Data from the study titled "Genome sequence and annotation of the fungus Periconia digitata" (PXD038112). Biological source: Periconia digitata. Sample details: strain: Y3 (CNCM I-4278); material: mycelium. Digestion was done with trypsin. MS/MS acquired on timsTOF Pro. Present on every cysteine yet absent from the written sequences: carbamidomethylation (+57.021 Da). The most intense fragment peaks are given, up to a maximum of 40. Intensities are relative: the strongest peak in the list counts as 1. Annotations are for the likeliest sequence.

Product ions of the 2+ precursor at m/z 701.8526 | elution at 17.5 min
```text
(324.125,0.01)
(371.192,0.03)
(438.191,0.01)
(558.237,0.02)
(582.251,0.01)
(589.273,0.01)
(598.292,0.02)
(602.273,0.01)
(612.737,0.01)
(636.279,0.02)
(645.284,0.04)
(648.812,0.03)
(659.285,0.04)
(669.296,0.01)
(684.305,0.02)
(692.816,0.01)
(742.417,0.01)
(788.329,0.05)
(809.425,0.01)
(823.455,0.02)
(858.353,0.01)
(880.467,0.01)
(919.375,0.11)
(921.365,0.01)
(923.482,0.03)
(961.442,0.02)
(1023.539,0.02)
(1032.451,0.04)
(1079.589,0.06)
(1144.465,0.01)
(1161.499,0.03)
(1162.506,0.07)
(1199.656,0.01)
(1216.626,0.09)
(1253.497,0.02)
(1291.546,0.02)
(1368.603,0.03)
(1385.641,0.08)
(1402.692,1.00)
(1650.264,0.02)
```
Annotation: 923.482 y9 | 1079.589 y11 | 1216.626 y12 | 324.125 b3
ID: ADHGVTSGGYLIGR
Posterior probability: 60%